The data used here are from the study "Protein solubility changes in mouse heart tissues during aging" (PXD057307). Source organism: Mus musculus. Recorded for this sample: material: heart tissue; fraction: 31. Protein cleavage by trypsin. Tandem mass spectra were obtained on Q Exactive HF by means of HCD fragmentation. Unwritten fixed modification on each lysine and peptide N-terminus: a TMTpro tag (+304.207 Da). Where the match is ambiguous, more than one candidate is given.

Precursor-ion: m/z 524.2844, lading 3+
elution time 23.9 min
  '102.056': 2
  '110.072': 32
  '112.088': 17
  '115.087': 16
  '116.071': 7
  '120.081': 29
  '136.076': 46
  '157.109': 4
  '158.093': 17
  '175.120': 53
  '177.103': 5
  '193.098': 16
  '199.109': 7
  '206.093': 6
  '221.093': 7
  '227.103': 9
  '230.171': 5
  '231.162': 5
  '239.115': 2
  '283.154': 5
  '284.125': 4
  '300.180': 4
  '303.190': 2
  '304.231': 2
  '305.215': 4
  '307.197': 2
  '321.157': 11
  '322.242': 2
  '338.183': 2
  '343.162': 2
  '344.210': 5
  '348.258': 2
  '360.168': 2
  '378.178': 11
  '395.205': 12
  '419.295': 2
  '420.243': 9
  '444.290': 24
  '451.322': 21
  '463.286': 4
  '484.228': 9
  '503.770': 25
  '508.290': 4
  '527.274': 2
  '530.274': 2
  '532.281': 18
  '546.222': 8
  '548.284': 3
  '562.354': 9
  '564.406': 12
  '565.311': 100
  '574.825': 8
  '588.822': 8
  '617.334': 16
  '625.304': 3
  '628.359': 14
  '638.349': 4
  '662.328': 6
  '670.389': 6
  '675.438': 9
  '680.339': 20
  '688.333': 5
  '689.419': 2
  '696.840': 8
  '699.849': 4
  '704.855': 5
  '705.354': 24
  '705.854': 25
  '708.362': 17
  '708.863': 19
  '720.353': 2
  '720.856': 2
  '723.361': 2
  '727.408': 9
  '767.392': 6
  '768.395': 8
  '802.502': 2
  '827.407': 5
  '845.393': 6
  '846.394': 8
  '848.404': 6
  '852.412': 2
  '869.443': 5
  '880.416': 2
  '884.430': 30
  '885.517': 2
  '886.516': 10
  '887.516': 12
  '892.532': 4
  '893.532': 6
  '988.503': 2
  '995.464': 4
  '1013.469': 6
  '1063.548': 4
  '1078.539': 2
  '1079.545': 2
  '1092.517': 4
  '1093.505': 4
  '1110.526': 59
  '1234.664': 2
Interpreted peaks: 102.06 -> imm E, 112.09 -> imm R-NH3, 120.08 -> imm F, 136.08 -> imm Y, 157.11 -> y1-H2O, 158.09 -> y1-NH3, 175.12 -> y1, 193.10 -> GY-CO internal, 199.11 -> PE-CO internal, 221.09 -> GY internal, 227.10 -> PE internal, 231.16 -> b1++, 284.13 -> PEG internal, 305.22 -> tag ion, 321.16 -> y2-NH3, 338.18 -> y2, 343.16 -> DGLG internal, 344.21 -> b3++, 378.18 -> y3-NH3, 395.21 -> y3, 503.77 -> b6++, 508.29 -> y4, 532.28 -> b7++, 546.22 -> PEGFD internal, 548.28 -> y5-NH3, 565.31 -> y5, 588.82 -> b8++, 617.33 -> b9++, 662.33 -> y6-H2O, 670.39 -> b3-NH3, 680.34 -> y6, 727.41 -> b4-NH3, 827.41 -> y7, 884.43 -> y8, 995.46 -> y9-H2O, 1013.47 -> y9, 1063.55 -> b7, 1092.52 -> y10-H2O, 1093.51 -> y10-NH3, 1110.53 -> y10
Peptide call: RPEGFDGLGYR
P(correct): 99%
Could also be: none
PTMs: only the fixed ones | Molecular formula: C64[13C]7H108N18[15N]2O20 | Theoretical neutral mass: 1569.8224 Da | Explained intensity: 59% | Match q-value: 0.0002 | Source protein: Mitochondrial outer membrane protein SLC25A46 (Slc25a46, Q9CQS4) | Location: 5-15 | Precursor neutral mass: 1569.831 Da | Order not fixed by the main ion series: none